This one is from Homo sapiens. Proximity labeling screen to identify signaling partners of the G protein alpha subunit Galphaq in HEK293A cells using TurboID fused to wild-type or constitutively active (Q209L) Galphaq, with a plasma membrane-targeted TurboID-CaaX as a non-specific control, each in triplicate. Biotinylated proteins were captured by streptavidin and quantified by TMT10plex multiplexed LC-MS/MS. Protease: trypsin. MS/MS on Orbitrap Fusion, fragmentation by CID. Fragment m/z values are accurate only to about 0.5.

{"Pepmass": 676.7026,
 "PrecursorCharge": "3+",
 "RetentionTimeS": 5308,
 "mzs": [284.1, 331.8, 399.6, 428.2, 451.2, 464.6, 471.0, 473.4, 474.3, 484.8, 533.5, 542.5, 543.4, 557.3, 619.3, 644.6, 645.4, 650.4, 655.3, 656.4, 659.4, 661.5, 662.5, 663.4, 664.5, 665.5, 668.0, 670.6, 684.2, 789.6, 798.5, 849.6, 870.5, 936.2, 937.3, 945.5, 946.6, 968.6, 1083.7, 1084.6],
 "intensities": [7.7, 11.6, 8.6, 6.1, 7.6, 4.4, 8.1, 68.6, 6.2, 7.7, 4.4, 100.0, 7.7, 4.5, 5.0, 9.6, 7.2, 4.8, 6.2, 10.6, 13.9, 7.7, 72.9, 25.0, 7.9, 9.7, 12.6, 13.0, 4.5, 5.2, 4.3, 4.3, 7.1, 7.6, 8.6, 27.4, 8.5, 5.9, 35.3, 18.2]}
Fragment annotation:
- 451.2: y1
- 662.5: y3
- 331.8: y3++
- 945.5: y6
- 473.4: y6++
- 557.3: b2
- 798.5: b4
- 428.2: b5++
- 968.6: b6
- 484.8: b6++
- 1083.7: b7
- 542.5: b7++
- 789.6: b12++
- 533.5: b7-H2O++
- 663.4: y3 iso1
- 946.6: y6 iso1
- 1084.6: b7 iso1
Top candidate: (+304.21)-DHLQGLDPGEPNK(+304.21)
Probability: 0.99
Alternative assignments: none
Mods: a TMTpro tag on the N-terminus and a TMTpro tag on K13
Chemical formula: C76[13C]14H144N20[15N]4O28
Calculated monoisotopic mass: 2027.0933 Da
Error: -3.6 ppm
Bonds covered: 7 of 12
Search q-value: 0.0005
Protein's organism: Homo sapiens